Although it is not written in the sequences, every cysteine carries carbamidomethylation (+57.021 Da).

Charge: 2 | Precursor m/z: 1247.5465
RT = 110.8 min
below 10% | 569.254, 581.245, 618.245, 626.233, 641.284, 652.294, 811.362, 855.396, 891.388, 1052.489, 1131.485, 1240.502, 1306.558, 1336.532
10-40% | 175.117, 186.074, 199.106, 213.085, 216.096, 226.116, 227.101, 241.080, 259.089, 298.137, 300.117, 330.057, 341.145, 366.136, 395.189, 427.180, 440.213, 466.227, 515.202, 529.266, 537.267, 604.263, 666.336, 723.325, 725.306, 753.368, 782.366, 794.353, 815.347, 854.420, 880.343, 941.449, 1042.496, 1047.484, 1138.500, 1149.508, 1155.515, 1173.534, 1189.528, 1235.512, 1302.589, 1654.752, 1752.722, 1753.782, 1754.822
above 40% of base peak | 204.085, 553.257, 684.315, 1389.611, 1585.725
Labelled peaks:
* 553.257 = y4
* 666.336 = y5
* 753.368 = y6
* 854.420 = y7
* 941.449 = y8
* 1042.496 = y9
* 1173.534 = y10
* 1389.611 = y12
* 1585.725 = y14
* 1752.722 = y15
* 216.096 = b2
* 515.202 = b5
* 1155.515 = y10-18
* 1654.752 = y15-98
* 1047.484 = y19-98^2
* 626.233 = b6-17
* 725.306 = b7-17
* 300.117 = internal SPD
* 341.145 = internal PDQ
* 440.213 = internal PDQV
Match: QSSPDQVS[Phospho]PVSEMTSTSLYQDK - strong, 90%
Modifications: phosphorylation on S8; Chemical formula: C100H161N26O44PS; Mass error: +6.7 ppm; Intensity explained: 38%; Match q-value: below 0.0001; Measured neutral mass: 2493.078 Da; Order not fixed by the main ion series: Q1-S2, S3-D5, Q6-V7, P9-V10, S11-E12, Y19-K22

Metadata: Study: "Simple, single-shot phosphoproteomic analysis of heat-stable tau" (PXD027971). Organisms in this study: Macaca mulatta and Rattus norvegicus. Conditions of this sample: material: dorsolateral prefrontal cortex; time: 25.3 years of age; age group: aged; extract: heat-stable fraction, TiO2 phosphopeptide enrichment. Proteins were subjected to digestion with trypsin. Tandem mass spectra were obtained on Q Exactive.